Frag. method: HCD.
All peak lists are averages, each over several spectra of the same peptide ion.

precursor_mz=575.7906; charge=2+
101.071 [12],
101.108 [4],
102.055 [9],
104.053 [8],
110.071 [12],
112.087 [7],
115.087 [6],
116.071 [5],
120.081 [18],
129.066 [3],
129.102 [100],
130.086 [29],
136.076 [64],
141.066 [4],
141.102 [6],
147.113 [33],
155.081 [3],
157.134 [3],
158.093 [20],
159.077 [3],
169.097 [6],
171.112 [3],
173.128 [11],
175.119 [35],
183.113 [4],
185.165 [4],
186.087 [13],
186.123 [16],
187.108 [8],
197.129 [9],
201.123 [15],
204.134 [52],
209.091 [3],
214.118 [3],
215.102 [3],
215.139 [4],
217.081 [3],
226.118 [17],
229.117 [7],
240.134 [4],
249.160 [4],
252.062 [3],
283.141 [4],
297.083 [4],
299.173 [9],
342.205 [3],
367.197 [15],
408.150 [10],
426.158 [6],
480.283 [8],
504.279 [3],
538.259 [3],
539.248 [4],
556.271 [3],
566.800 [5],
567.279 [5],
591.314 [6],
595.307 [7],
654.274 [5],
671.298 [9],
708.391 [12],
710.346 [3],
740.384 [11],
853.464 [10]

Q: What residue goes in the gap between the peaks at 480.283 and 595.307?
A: The two peaks differ by 115.024; this matches aspartate (D), residue mass 115.027.

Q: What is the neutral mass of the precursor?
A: Result 1149.567 Da; calc: (m/z − 1.00728) × 2.

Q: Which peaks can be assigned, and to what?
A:
ion	m/z
y1 +K	147.113
y2 +G	204.134
y3 +Y	367.197
y4 +L	480.283
y5 +D	595.307
y6 +L	708.391
y9²⁺ +GNK	504.279
b5	556.271
b6 +D	671.298
y1-H2O	129.102
y1-NH3	130.086
y2-H2O	186.123
y2-NH3	187.108
b3-H2O	297.083
b4-NH3	426.158
b5-H2O	538.259
b5-NH3	539.248
b6-NH3	654.274
prec-NH3²⁺	567.279
int. LDL	342.205
imm(K)	101.108
imm(Y)	136.076

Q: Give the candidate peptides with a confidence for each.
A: (fo)-DGNKLDLYGK (almost certain, 99%)